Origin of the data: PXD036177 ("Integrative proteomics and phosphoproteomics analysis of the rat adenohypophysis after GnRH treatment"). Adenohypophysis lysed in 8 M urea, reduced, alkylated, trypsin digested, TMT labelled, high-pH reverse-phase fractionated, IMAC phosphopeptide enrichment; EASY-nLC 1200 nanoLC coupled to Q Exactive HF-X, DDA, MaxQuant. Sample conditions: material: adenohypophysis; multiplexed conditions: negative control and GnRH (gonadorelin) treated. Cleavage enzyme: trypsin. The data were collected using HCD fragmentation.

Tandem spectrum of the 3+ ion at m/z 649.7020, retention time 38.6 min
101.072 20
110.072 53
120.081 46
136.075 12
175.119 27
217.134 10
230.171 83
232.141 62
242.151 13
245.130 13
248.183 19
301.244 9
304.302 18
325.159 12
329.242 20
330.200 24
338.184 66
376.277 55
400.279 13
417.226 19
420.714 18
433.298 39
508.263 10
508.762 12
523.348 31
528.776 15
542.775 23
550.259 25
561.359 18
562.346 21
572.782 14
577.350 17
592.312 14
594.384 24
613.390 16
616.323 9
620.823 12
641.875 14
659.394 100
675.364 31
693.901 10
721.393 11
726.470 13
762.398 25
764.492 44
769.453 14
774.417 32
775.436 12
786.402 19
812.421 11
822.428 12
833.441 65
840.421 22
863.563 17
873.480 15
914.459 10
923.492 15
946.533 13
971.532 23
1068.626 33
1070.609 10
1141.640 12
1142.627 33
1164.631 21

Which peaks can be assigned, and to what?
376.28 (y1) | 523.35 (y2) | 594.38 (y3) | 764.49 (y5) | 863.56 (y6) | 616.32 (b3) | 840.42 (b5) | 420.71 (b5++) | 542.78 (b7++) | 592.31 (b8++) | 620.82 (b9++) | 577.35 (y3-NH3) | 242.15 (b2-H2O++) | 812.42 (a5) | 110.07 (immonium H) | 120.08 (immonium F) | 230.17 (cleaved tag)

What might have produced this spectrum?
(tmt)-RDDSHPFVGLAFK(tmt)
Confidence: near certain, 99%

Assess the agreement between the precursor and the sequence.
The computed m/z is 649.6999; the error is therefore +3.2 ppm.

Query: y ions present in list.
y1, y2, y3, y5 and y6.

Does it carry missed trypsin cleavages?
1 missed: after R1.

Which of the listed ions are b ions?
b3, b5, b7, b8 and b9.